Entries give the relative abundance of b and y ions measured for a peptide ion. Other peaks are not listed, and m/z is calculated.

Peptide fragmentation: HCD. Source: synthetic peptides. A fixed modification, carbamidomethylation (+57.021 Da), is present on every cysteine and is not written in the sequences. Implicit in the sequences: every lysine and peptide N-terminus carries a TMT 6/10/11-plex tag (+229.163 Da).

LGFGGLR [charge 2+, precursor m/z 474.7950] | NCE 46
175.119 Th, 100 "y1"
288.203 Th, 5 "y2"
343.254 Th, 22 "b1"
400.276 Th, 51 "b2"
402.246 Th, 9 "y4"
547.344 Th, 27 "b3"
549.314 Th, 5 "y5"
604.366 Th, 46 "b4"
606.336 Th, 19 "y6"
661.387 Th, 35 "b5"

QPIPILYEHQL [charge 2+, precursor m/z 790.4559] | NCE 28
260.160 Th, 6 "y2"
358.229 Th, 32 "b1"
397.219 Th, 30 "y3"
455.282 Th, 2 "b2"
526.262 Th, 8 "y4"
568.366 Th, 25 "b3"
660.879 Th, 46 "b9²⁺"
689.325 Th, 9 "y5"
724.909 Th, 100 "b10²⁺"
778.502 Th, 14 "b5"
802.409 Th, 6 "y6"
891.586 Th, 18 "b6"
1012.546 Th, 8 "y8"
1054.650 Th, 9 "b7"
1183.692 Th, 35 "b8"
1222.683 Th, 11 "y10"
1320.751 Th, 5 "b9"

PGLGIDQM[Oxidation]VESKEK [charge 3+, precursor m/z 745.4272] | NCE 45
327.223 Th, 3 "b1"
376.276 Th, 61 "y1"
384.244 Th, 62 "b2"
431.792 Th, 14 "y3²⁺"
475.308 Th, 17 "y4²⁺"
497.328 Th, 47 "b3"
505.318 Th, 30 "y2"
539.829 Th, 9 "y5²⁺"
554.350 Th, 84 "b4"
589.363 Th, 9 "y6²⁺"
667.434 Th, 29 "b5"
782.461 Th, 100 "b6"
862.576 Th, 9 "y3"
910.520 Th, 32 "b7"
949.608 Th, 20 "y4"
1057.555 Th, 3 "b8"
1078.651 Th, 16 "y5"
1177.719 Th, 8 "y6"
1858.998 Th, 3 "b13"

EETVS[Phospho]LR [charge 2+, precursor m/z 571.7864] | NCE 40
175.119 Th, 100 "y1"
288.203 Th, 29 "y2"
359.213 Th, 22 "b1"
488.255 Th, 31 "b2"
589.303 Th, 37 "b3"
688.371 Th, 12 "b4"

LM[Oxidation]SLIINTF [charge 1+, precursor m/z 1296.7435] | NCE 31
343.254 Th, 28 "b1"
490.290 Th, 17 "b2"
577.322 Th, 28 "b3"
690.406 Th, 89 "b4"
803.490 Th, 100 "b5"
916.574 Th, 45 "b6"
1030.617 Th, 25 "b7"
1131.665 Th, 11 "b8"

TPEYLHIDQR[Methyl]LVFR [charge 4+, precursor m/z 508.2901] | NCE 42
175.119 Th, 26 "y1"
322.187 Th, 9 "y2"
331.218 Th, 60 "b1"
352.732 Th, 1 "y5²⁺"
399.900 Th, 8 "y9³⁺"
416.761 Th, 100 "y6²⁺"
421.256 Th, 10 "y3"
474.275 Th, 12 "y7²⁺"
485.763 Th, 3 "b6²⁺"
530.817 Th, 27 "y8²⁺"
534.340 Th, 14 "y4"
542.305 Th, 1 "b7²⁺"
557.313 Th, 82 "b3"
599.346 Th, 28 "y9²⁺"
655.888 Th, 6 "y10²⁺"
720.377 Th, 40 "b4"
737.420 Th, 3 "y11²⁺"
833.461 Th, 20 "b5"

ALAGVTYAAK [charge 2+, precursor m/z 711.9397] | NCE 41
301.207 Th, 100 "b1"
376.276 Th, 43 "y1"
414.291 Th, 68 "b2"
447.313 Th, 35 "y2"
485.328 Th, 44 "b3"
518.350 Th, 29 "y3"
542.350 Th, 69 "b4"
641.418 Th, 36 "b5"
681.413 Th, 22 "y4"
742.466 Th, 28 "b6"
782.461 Th, 25 "y5"
881.529 Th, 5 "y6"
905.529 Th, 11 "b7"
938.551 Th, 13 "y7"
976.567 Th, 12 "b8"
1009.588 Th, 12 "y8"
1047.604 Th, 4 "b9"
1122.672 Th, 6 "y9"

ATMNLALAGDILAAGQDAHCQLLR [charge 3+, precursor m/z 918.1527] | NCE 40
175.119 Th, 14 "y1"
288.203 Th, 4 "y2"
301.207 Th, 8 "b1"
401.287 Th, 4 "y3"
402.255 Th, 10 "b2"
413.721 Th, 4 "y6²⁺"
449.240 Th, 1 "y7²⁺"
506.753 Th, 1 "y8²⁺"
529.346 Th, 6 "y4"
533.295 Th, 14 "b3"
599.293 Th, 2 "y10²⁺"
634.812 Th, 2 "y11²⁺"
647.338 Th, 79 "b4"
670.330 Th, 2 "y12²⁺"
689.376 Th, 14 "y5"
760.422 Th, 49 "b5"
826.435 Th, 10 "y6"
831.460 Th, 100 "b6"
897.472 Th, 35 "y7"
944.544 Th, 23 "b7"
1012.499 Th, 11 "y8"
1015.581 Th, 10 "b8"
1072.602 Th, 3 "b9"
1140.558 Th, 4 "y9"
1187.629 Th, 40 "b10"
1197.579 Th, 22 "y10"
1268.616 Th, 20 "y11"
1300.713 Th, 4 "b11"
1339.654 Th, 24 "y12"
1413.797 Th, 1 "b12"
1452.738 Th, 13 "y13"
1565.822 Th, 3 "y14"
1737.870 Th, 2 "y16"
1808.907 Th, 2 "y17"

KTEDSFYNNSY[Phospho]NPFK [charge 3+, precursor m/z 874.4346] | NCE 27
294.218 Th, 4 "b1²⁺"
310.702 Th, 8 "y3²⁺"
344.742 Th, 2 "b2²⁺"
367.724 Th, 5 "y4²⁺"
376.276 Th, 38 "y1"
409.263 Th, 9 "b3²⁺"
466.776 Th, 84 "b4²⁺"
510.292 Th, 11 "b5²⁺"
523.344 Th, 14 "y2"
532.754 Th, 3 "y6²⁺"
583.827 Th, 29 "b6²⁺"
587.428 Th, 3 "b1"
589.776 Th, 4 "y7²⁺"
620.397 Th, 100 "y3"
646.797 Th, 6 "y8²⁺"
665.358 Th, 39 "b7²⁺"
722.380 Th, 46 "b8²⁺"
728.329 Th, 6 "y9²⁺"
734.440 Th, 47 "y4"
779.401 Th, 56 "b9²⁺"
817.518 Th, 2 "b3"
822.917 Th, 37 "b10²⁺"
845.379 Th, 2 "y11²⁺"
932.545 Th, 7 "b4"
944.432 Th, 24 "b11²⁺"
977.469 Th, 21 "y5"
1001.453 Th, 69 "b12²⁺"
1049.980 Th, 2 "b13²⁺"
1064.502 Th, 17 "y6"
1123.514 Th, 6 "b14²⁺"
1166.646 Th, 7 "b6"
1178.544 Th, 11 "y7"
1292.587 Th, 7 "y8"
1329.709 Th, 7 "b7"
1443.752 Th, 5 "b8"
1455.651 Th, 2 "y9"
1689.751 Th, 7 "y11"

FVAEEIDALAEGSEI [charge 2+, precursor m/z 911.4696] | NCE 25
261.145 Th, 18 "y2"
348.177 Th, 12 "y3"
377.239 Th, 10 "b1"
405.198 Th, 23 "y4"
534.241 Th, 33 "y5"
547.344 Th, 10 "b3"
605.278 Th, 50 "y6"
676.387 Th, 18 "b4"
718.362 Th, 12 "y7"
805.429 Th, 33 "b5"
918.513 Th, 33 "b6"
1033.540 Th, 33 "b7"
1104.578 Th, 95 "b8"
1217.661 Th, 100 "b9"
1288.699 Th, 55 "b10"
1417.741 Th, 23 "b11"